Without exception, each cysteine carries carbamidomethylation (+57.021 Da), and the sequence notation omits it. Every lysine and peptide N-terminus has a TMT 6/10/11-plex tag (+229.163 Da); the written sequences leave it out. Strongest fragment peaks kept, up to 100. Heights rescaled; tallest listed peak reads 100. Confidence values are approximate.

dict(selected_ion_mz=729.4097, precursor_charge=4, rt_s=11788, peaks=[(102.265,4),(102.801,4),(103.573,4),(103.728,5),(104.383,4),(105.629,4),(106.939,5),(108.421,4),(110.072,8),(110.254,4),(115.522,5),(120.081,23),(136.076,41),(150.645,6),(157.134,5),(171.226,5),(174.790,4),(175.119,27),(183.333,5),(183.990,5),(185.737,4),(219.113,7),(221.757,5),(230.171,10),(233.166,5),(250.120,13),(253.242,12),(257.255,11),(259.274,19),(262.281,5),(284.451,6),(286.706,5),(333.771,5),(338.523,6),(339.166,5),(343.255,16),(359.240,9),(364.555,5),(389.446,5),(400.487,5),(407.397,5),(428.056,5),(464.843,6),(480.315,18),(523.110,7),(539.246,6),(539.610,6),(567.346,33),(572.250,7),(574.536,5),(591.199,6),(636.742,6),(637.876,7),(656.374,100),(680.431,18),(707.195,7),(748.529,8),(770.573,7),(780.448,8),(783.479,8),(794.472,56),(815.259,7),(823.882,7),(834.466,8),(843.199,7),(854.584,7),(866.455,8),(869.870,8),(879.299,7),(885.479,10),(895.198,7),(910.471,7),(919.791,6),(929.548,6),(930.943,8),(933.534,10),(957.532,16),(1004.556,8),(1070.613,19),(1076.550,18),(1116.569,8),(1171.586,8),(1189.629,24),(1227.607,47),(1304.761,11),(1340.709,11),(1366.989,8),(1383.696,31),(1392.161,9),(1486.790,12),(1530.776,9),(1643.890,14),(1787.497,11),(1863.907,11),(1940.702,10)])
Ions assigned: 175.119 [y1 +R], 359.240 [y3 +LA], 656.374 [y6 +PAE], 866.455 [y16^2], 343.255 [b1 +L], 480.315 [b2 +H], 567.346 [b3 +S], 680.431 [b4 +L], 794.472 [b5 +N], 957.532 [b6 +Y], 1070.613 [b7 +L], 910.471 [y8-NH3], 1227.607 [y11-NH3], 1383.696 [y13-NH3], 929.548 [a6], 219.113 [internal FA], 110.072 [imm H], 120.081 [imm F], 136.076 [imm Y], 230.171 [intact tag]
First choice: LHSLNYLLFAIGVGPYRDPAELAR (0.90)
Mass error: +1.0 ppm
Matched intensity: 47%
Source protein: VWFA domain-containing protein (MGAL_10B052808, A0A8B6CB10)
Position in protein: 388-411
Taxon: Mytilus galloprovincialis
Measured neutral mass: 2913.610 Da

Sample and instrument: Organism of origin: Mytilus galloprovincialis. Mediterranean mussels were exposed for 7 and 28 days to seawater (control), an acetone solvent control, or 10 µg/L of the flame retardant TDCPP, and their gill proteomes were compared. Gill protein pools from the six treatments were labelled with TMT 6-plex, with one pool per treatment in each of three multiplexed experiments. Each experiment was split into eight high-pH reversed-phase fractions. The proteins had been digested by trypsin. Spectra were acquired on LTQ Orbitrap Elite.